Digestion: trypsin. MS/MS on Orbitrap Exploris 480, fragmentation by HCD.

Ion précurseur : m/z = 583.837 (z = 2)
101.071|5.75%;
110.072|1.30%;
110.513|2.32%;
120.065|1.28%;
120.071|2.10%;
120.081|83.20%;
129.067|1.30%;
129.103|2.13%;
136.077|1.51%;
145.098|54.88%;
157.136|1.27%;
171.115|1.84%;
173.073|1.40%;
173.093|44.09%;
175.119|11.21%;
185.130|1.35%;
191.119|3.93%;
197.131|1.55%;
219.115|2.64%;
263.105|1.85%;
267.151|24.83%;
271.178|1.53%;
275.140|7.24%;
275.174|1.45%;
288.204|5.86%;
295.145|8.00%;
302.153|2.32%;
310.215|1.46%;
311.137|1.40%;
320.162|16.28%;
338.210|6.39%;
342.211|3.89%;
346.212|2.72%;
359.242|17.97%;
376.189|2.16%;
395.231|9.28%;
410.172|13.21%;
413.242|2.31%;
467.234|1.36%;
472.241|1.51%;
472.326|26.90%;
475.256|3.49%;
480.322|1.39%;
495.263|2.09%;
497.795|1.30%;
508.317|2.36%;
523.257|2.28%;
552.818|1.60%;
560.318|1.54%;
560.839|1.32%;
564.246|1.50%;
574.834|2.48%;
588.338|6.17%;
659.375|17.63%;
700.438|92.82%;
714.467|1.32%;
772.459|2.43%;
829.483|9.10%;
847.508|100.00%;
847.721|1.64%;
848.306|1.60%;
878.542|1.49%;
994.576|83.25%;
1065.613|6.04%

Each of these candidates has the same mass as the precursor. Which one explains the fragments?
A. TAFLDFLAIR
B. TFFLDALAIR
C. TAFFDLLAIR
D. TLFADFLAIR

Result: C, TAFFDLLAIR.

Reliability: firm, 99%
Ions assigned:
120.08 F immonium
145.10 a2
157.14 int. LA-CO
173.09 b2
175.12 y1
185.13 int. LA
191.12 int. AF-CO
219.12 int. AF
263.11 int. FD
267.15 int. FF-CO
271.18 y2-NH3
288.20 y2
295.15 int. FF
302.15 b3-H2O
320.16 b3
359.24 y3
376.19 int. FDL
410.17 int. FFD
413.24 int. DLLA
467.23 b4
472.33 y4
497.80 y8²⁺
523.26 int. FFDL
564.25 b5-H2O
574.83 prec-H2O²⁺
700.44 y6
847.51 y7
994.58 y8
1065.61 y9